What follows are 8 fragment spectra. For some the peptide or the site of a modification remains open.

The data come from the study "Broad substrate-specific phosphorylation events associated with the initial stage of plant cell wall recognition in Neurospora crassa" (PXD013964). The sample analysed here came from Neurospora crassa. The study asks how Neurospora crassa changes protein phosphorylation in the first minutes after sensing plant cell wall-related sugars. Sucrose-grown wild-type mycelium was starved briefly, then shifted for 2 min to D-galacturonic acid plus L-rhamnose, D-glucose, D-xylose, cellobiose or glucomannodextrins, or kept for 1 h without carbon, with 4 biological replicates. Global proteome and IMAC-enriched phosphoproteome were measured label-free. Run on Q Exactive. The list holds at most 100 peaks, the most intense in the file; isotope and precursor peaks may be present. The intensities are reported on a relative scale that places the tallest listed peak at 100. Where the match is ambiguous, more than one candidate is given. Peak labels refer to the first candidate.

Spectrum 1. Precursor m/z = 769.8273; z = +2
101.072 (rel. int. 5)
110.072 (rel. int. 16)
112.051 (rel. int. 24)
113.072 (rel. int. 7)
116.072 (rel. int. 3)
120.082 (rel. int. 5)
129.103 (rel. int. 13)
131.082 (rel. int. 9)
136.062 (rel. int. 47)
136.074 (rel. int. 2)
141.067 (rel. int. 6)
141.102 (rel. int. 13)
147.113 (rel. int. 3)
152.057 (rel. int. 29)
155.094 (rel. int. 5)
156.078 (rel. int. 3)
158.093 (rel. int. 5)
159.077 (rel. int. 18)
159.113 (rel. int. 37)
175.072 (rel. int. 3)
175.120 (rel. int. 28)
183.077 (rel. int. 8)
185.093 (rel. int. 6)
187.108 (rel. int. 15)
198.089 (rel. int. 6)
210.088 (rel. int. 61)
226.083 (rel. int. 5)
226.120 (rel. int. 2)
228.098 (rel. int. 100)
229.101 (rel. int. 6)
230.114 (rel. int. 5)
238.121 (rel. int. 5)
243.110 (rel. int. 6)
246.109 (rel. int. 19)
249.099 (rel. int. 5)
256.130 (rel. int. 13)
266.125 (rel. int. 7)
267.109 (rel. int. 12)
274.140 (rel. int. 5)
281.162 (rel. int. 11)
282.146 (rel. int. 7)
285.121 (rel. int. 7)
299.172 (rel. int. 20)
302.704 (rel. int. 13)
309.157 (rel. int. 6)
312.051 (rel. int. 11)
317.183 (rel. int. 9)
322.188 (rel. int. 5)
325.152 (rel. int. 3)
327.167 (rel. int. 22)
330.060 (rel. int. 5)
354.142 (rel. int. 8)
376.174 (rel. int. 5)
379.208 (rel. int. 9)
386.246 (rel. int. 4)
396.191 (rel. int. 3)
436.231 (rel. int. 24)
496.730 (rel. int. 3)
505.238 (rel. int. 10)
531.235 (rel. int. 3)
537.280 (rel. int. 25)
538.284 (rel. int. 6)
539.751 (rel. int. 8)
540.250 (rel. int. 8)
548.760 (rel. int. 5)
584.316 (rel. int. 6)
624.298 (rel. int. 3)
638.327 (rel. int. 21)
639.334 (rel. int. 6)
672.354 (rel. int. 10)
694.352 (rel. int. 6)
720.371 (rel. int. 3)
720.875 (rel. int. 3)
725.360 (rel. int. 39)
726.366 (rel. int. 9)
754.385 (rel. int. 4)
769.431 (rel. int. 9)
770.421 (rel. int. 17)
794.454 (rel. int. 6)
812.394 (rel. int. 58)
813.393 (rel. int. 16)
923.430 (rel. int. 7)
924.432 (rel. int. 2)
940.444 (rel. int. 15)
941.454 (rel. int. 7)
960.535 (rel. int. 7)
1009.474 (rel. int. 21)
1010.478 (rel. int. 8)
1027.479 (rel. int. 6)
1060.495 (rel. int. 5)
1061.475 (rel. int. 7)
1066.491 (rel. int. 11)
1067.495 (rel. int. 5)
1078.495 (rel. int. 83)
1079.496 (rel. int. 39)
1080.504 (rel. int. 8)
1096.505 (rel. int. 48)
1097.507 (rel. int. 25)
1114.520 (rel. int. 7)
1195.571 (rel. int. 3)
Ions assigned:
mz,ion
101.072,Imm-Q
120.082,Imm-F
131.082,a2
141.067,b2-H2O
158.093,y1-NH3
159.077,b2
159.113,internal SV-CO
175.072,internal SS
175.120,y1
187.108,internal SV
228.098,b3-H2O
229.101,b3-H2O+i
246.109,b3
256.130,internal SSV-H2O
274.140,internal SSV
322.188,y2
327.167,b4-H2O
379.208,y3
436.231,y4
505.238,y10-H3PO4²⁺
537.280,y5
538.284,y5+i
548.760,y11-H3PO4²⁺
638.327,y6
639.334,y6+i
725.360,y7
726.366,y7+i
812.394,y8
813.393,y8+i
923.430,y9-NH3
924.432,y9-NH3+i
940.444,y9
941.454,y9+i
1009.474,y10-H3PO4
1010.478,y10-H3PO4+i
1096.505,y11-H3PO4
1097.507,y11-H3PO4+i
1195.571,y12-H3PO4
Suggested sequence: ASSVSS[Phospho]QSSTTGGFR
Confidence in the match: medium
Lower-ranked matches: ASSVS[Phospho]SQSSTTGGFR (very low)

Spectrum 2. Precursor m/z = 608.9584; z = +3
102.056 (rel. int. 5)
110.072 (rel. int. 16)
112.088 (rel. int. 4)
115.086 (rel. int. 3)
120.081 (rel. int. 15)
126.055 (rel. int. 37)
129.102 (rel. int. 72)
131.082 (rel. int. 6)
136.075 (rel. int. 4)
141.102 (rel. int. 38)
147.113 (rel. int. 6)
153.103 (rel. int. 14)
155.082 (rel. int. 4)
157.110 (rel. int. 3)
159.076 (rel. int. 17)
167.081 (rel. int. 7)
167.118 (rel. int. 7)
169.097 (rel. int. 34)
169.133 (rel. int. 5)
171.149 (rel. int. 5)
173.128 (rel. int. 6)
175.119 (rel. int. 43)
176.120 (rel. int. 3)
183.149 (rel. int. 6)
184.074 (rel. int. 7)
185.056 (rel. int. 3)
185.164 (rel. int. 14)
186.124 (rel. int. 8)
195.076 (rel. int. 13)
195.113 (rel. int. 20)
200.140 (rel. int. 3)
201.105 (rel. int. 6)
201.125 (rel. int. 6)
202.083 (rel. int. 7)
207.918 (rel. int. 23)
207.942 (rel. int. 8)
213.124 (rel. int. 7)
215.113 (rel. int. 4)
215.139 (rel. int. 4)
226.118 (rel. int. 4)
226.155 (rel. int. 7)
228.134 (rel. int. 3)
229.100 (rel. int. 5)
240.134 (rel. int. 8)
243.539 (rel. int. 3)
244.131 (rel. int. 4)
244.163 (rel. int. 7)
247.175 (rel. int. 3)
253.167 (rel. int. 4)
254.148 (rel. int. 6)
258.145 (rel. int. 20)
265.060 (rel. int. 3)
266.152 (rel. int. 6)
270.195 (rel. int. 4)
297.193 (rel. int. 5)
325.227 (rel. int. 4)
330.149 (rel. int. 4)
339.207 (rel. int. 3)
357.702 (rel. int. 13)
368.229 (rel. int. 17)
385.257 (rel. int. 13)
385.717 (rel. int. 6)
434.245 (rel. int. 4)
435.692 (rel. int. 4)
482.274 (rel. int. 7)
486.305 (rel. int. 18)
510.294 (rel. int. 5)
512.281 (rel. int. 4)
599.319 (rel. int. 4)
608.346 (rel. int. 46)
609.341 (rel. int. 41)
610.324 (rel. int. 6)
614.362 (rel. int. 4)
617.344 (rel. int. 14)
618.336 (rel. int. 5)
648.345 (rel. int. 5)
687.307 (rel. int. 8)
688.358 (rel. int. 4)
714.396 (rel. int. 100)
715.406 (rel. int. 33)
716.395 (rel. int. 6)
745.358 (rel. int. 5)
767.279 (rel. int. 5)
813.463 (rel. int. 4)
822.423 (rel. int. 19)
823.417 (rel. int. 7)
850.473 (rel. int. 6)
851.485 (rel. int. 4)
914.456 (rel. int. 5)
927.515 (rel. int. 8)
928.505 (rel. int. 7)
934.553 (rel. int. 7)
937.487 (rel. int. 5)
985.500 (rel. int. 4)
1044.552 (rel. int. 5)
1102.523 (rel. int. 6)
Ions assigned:
mz,ion
112.088,Imm-R-NH3
157.110,y1-H2O
175.119,y1
176.120,y1+i
184.074,b2-H2O
185.056,b2-NH3
202.083,b2
270.195,y2-H2O
330.149,internal PMT
357.702,y6²⁺
368.229,y3-NH3
385.257,y3
486.305,y4
512.281,y9-NH3²⁺
617.344,y5
687.307,b7-H3PO4
714.396,y6
715.406,y6+i
767.279,b7-H2O
813.463,y7
927.515,y8
928.505,y8+i
Suggested sequence: SNSKS[Phospho]NSINVPMTPIR
Confidence in the match: low
Lower-ranked matches: SNS[Phospho]KSNSINVPMTPIR (very low); SNSKSNS[Phospho]INVPMTPIR (very low); S[Phospho]NSKSNSINVPMTPIR (very low)

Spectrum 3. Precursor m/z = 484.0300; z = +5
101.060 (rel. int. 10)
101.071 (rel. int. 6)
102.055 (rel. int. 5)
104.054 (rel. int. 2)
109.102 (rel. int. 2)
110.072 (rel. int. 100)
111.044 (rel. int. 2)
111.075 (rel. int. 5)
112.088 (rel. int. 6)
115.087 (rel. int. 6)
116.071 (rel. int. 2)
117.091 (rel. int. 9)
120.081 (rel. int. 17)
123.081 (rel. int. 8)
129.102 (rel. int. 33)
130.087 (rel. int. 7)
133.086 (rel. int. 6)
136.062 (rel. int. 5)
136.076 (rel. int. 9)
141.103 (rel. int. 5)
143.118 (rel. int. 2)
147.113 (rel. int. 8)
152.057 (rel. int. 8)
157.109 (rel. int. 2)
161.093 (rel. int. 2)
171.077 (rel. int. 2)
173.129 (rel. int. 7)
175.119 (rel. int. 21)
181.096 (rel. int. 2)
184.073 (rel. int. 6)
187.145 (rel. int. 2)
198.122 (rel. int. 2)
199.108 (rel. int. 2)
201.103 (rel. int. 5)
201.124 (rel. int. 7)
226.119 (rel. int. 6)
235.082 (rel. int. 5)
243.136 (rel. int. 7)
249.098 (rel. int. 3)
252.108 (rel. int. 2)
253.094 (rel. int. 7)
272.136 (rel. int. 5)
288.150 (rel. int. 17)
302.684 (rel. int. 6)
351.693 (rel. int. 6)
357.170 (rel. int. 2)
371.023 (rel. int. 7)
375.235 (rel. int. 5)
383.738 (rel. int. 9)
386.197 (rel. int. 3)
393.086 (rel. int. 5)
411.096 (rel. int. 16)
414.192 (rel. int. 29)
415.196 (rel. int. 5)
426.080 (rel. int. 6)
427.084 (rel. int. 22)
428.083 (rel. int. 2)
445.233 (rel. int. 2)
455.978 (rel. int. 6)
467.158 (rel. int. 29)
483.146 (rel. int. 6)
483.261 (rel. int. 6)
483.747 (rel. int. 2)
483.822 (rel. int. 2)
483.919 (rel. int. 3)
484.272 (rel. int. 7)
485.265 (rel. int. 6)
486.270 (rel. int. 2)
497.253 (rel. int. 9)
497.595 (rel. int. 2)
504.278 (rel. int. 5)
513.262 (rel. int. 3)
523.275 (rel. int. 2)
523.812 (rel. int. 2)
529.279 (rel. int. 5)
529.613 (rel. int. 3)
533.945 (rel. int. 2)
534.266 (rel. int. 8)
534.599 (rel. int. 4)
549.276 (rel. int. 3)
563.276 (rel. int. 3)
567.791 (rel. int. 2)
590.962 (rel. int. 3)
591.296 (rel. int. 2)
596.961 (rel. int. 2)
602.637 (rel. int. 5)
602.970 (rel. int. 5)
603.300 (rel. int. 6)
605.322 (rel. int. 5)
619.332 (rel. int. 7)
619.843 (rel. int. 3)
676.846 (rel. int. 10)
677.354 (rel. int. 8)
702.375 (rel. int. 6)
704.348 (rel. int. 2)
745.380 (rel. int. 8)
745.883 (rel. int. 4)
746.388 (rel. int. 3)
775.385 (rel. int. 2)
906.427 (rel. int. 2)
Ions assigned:
mz,ion
101.071,Imm-Q
102.055,Imm-E
104.054,Imm-M
110.072,Imm-H
111.075,Imm-H+i
112.088,Imm-R-NH3
136.062,b2-NH3²⁺
157.109,y1-H2O
175.119,y1
288.150,b2
351.693,y6²⁺
357.170,b3-H3PO4
375.235,y3
414.192,b4-H3PO4
415.196,b4-H3PO4+i
486.270,y4-H2O
497.253,y12³⁺
497.595,y12³⁺+i
504.278,y4
513.262,b5-H3PO4
602.637,y15³⁺
602.970,y15³⁺+i
603.300,y15³⁺+2i
605.322,y5
619.332,y10²⁺
619.843,y10²⁺+i
676.846,y11²⁺
677.354,y11²⁺+i
702.375,y6
745.380,y12²⁺
745.883,y12²⁺+i
746.388,y12²⁺+2i
Suggested sequence: RMS[Phospho]GVSTQHDLERHPTELSR
Confidence in the match: fairly high
Lower-ranked matches: RMSGVS[Phospho]TQHDLERHPTELSR (very low)
Calculated monoisotopic mass: 2415.1115 Da

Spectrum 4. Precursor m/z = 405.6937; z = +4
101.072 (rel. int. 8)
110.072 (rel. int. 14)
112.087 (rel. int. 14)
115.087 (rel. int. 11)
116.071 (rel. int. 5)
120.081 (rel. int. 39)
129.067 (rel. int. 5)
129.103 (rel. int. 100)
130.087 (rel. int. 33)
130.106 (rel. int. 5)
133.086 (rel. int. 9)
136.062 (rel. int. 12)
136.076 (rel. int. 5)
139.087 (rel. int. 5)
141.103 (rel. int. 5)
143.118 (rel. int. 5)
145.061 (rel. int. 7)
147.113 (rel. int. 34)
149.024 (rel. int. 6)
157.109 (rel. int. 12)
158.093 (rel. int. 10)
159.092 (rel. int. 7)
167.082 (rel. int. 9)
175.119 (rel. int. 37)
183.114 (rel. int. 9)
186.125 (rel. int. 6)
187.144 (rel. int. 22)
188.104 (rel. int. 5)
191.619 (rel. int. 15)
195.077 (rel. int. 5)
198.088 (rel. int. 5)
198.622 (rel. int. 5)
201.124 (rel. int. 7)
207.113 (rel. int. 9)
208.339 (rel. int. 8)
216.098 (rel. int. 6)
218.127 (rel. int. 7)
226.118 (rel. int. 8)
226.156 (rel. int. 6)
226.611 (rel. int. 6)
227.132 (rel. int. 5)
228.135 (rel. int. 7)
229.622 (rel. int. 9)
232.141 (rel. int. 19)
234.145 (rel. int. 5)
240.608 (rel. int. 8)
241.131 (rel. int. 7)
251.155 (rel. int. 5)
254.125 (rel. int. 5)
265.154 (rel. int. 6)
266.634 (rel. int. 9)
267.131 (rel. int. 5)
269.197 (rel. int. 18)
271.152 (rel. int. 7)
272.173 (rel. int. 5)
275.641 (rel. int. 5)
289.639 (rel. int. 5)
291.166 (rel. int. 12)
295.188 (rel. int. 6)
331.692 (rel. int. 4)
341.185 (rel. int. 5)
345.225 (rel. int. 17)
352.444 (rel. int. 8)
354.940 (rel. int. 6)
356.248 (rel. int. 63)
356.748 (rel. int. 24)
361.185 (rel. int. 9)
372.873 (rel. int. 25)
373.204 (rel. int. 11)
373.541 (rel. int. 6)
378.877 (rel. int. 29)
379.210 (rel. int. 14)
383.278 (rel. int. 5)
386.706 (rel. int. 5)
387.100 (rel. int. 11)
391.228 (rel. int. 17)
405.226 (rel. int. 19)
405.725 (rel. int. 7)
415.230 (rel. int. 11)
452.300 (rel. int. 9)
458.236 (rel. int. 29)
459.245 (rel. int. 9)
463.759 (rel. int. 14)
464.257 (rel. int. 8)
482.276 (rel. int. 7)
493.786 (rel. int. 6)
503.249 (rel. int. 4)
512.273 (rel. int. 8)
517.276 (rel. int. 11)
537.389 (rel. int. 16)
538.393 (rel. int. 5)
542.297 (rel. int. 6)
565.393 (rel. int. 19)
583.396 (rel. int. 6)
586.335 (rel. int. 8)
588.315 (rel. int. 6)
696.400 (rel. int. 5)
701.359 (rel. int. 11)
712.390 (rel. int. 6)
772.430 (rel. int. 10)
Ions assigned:
mz,ion
112.087,Imm-R-NH3
145.061,a2
157.109,y1-H2O
158.093,y1-NH3
175.119,y1
229.622,y4²⁺
232.141,y2
361.185,y3
415.230,y7²⁺
458.236,y4
459.245,y4+i
463.759,y8²⁺
464.257,y8²⁺+i
586.335,y5
701.359,y6
Suggested sequence: DGTRS[Phospho]PPKDKPEGR
Confidence in the match: fairly high
Lower-ranked matches: DGT[Phospho]RSPPKDKPEGR (very low)
Calculated monoisotopic mass: 1618.7464 Da

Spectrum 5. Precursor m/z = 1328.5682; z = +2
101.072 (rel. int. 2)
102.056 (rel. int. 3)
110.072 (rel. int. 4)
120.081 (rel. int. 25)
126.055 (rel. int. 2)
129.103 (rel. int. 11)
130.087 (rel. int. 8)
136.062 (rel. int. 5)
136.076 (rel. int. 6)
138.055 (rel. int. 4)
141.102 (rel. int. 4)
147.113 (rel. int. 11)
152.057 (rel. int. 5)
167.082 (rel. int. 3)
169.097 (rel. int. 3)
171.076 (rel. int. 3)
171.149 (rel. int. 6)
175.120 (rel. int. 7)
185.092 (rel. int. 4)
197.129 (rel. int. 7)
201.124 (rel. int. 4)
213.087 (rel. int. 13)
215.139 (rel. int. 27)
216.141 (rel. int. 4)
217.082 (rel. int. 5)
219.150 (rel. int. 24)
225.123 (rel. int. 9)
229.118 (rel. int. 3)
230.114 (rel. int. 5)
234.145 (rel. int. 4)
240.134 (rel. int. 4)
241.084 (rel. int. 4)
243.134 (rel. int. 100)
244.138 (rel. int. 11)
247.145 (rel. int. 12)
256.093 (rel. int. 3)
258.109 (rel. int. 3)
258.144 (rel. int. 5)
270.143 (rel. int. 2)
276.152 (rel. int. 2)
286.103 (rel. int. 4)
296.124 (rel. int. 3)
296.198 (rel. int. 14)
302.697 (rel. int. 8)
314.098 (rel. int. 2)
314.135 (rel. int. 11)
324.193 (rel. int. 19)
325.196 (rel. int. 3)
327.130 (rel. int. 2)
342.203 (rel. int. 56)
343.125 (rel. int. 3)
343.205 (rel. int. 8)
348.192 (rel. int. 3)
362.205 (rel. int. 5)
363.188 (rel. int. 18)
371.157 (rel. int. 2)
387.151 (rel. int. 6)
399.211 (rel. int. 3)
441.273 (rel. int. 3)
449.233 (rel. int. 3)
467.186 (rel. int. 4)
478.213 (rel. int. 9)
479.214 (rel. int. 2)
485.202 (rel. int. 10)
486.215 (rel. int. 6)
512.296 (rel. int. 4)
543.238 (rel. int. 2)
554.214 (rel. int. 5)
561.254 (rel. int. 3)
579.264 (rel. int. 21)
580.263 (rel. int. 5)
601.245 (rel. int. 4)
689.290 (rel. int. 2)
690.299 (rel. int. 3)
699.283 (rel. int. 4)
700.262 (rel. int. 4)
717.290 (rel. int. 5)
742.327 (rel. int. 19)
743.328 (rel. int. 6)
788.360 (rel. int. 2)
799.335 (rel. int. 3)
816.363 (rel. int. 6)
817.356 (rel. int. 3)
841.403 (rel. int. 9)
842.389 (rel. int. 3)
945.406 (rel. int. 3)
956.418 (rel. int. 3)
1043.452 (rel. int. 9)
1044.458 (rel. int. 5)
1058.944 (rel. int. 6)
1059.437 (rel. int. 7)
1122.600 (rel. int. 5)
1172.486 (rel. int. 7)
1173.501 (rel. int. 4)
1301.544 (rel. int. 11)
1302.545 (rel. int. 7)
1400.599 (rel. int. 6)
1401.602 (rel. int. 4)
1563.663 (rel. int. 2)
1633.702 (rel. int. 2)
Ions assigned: no ion series assigned
Suggested sequence: unknown

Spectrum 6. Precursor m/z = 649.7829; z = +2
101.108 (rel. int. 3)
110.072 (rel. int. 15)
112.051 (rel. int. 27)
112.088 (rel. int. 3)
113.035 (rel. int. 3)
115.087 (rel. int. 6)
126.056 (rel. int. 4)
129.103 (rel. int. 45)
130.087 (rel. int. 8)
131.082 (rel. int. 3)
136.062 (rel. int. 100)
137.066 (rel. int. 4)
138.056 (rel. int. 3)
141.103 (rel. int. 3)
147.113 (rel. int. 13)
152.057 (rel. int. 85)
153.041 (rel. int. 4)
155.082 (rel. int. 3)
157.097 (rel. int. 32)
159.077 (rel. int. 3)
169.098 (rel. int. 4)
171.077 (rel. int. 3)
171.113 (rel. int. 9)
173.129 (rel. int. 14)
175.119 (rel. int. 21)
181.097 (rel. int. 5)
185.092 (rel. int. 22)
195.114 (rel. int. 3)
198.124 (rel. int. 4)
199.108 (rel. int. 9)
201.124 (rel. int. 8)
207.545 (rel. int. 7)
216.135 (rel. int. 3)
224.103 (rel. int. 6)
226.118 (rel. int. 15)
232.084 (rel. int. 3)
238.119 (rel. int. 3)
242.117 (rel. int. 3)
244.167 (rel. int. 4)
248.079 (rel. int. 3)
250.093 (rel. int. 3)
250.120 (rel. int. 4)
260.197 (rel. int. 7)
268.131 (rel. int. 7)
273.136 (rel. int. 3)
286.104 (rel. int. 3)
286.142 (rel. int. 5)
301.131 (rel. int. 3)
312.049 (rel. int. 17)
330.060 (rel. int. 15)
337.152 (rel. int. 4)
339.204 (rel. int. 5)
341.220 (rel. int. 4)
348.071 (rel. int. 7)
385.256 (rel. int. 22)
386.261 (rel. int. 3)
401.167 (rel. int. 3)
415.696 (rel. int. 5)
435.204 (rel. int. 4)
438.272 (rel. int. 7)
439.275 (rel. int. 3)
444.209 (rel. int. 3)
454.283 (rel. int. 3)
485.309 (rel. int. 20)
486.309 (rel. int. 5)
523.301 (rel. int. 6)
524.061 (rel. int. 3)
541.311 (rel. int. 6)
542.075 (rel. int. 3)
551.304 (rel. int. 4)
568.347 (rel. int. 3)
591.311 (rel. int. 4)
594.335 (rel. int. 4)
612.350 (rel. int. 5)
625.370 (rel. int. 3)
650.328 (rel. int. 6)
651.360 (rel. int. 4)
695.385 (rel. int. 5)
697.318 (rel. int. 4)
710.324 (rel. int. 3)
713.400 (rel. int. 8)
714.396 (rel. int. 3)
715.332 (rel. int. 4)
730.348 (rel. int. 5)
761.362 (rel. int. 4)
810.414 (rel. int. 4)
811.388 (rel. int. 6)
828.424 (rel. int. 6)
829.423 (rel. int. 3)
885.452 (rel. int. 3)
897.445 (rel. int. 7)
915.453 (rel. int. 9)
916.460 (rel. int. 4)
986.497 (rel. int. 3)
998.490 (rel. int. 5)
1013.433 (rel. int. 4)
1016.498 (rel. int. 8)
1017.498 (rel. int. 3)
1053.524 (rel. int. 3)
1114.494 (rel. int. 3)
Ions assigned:
mz,ion
112.088,Imm-R-NH3
157.097,a2
175.119,y1
185.092,b2
268.131,b3-H2O
286.142,b3
385.256,y3
386.261,y3+i
401.167,internal PTSD
454.283,y4-H3PO4
541.311,y5-H3PO4
612.350,y6-H3PO4
710.324,y6
713.400,y7-H3PO4
714.396,y7-H3PO4+i
828.424,y8-H3PO4
829.423,y8-H3PO4+i
915.453,y9-H3PO4
916.460,y9-H3PO4+i
1013.433,y9
1016.498,y10-H3PO4
1017.498,y10-H3PO4+i
1114.494,y10
Suggested sequence: SPTSDTASS[Phospho]PIR
Confidence in the match: fairly high
Lower-ranked matches: SPTSDTAS[Phospho]SPIR (very low)
Calculated monoisotopic mass: 1297.5551 Da

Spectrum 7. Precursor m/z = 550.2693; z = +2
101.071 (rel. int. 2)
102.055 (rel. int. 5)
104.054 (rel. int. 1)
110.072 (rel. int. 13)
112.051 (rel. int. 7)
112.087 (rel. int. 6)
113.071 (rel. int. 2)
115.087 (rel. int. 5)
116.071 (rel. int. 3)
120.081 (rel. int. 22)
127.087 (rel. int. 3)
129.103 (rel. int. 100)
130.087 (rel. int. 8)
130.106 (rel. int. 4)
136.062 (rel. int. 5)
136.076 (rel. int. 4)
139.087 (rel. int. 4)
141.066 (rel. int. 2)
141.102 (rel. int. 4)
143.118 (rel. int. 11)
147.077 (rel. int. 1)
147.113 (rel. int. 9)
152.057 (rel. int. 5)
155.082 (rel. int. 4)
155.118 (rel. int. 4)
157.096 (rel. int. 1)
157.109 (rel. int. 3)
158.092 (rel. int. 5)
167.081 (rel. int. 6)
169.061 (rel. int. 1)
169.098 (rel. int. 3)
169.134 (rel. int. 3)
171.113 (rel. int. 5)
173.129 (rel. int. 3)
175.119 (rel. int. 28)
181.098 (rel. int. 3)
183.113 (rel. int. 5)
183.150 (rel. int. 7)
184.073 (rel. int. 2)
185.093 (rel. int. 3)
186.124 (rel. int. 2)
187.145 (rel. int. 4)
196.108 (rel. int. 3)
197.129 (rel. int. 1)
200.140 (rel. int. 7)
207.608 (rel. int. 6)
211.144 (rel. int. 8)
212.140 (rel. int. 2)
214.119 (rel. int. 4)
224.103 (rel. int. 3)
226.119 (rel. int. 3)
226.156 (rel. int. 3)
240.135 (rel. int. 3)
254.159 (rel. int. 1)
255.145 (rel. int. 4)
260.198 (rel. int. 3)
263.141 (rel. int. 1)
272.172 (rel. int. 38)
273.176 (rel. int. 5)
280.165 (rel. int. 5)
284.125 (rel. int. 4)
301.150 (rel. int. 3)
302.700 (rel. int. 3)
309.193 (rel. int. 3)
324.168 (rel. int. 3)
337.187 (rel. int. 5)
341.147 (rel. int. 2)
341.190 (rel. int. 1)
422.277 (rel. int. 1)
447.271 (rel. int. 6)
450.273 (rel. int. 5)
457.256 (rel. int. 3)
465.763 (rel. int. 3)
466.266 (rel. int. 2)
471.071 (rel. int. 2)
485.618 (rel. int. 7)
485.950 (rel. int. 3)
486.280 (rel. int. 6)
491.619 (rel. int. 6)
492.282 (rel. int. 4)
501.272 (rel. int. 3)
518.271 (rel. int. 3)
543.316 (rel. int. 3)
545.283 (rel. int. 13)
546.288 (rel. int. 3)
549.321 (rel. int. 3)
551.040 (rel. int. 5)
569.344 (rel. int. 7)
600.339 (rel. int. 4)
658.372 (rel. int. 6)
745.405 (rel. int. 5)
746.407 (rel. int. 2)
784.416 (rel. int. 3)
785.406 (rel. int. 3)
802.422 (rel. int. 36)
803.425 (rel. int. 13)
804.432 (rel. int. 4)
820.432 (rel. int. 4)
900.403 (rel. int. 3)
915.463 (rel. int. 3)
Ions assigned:
mz,ion
112.087,Imm-R-NH3
120.081,Imm-F
157.109,y1-H2O
158.092,y1-NH3
175.119,y1
183.113,b2-NH3
200.140,b2
240.135,b3-NH3
254.159,y2-H2O
255.145,y2-NH3
272.172,y2
273.176,y2+i
341.190,y3-H3PO4
465.763,y9-H3PO4²⁺
466.266,y9-H3PO4²⁺+i
501.272,parent-H3PO4²⁺
545.283,y5-H3PO4
546.288,y5-H3PO4+i
658.372,y6-H3PO4
745.405,y7-H3PO4
746.407,y7-H3PO4+i
802.422,y8-H3PO4
803.425,y8-H3PO4+i
804.432,y8-H3PO4+2i
900.403,y8
Suggested sequence: AKGSLGFS[Phospho]PR
Confidence in the match: high
Lower-ranked matches: none found
Calculated monoisotopic mass: 1098.5223 Da

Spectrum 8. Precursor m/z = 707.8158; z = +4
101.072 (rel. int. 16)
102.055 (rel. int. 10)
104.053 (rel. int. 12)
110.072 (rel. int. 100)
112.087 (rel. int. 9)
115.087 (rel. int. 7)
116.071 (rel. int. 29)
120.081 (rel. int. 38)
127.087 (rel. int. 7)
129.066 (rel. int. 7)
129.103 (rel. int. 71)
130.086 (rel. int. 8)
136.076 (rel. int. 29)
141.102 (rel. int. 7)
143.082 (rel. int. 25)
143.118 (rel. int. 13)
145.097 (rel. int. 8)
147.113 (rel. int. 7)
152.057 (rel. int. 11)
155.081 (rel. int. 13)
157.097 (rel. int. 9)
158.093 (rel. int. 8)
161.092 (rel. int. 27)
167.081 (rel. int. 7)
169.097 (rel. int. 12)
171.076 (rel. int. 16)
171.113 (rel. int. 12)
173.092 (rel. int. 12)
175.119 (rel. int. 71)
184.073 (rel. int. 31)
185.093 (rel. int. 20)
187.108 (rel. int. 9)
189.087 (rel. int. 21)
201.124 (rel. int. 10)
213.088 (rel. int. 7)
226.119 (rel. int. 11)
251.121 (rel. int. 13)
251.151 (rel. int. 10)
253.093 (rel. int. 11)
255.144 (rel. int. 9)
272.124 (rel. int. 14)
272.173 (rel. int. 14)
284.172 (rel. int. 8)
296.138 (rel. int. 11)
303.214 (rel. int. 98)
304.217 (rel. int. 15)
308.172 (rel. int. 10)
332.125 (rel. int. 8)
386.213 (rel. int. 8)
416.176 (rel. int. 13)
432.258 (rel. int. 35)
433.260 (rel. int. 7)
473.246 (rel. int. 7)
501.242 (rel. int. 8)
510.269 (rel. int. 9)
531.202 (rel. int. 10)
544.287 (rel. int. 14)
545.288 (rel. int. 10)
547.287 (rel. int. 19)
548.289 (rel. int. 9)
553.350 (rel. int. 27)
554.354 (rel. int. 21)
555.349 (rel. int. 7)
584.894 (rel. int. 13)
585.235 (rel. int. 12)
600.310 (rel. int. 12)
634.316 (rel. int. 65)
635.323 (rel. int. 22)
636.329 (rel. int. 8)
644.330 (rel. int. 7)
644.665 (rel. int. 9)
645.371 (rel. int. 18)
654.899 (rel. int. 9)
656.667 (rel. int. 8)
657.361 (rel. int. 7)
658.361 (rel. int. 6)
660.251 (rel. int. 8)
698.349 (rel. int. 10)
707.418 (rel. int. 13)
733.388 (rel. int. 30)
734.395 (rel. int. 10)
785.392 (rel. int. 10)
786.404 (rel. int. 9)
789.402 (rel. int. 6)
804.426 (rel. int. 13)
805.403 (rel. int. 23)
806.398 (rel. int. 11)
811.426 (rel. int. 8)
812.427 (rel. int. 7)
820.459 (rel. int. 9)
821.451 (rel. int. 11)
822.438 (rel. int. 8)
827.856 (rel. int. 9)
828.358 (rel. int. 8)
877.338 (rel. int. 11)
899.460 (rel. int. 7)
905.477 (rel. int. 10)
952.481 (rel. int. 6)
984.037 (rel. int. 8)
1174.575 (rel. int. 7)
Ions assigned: no ion series assigned
Suggested sequence: no peptide assigned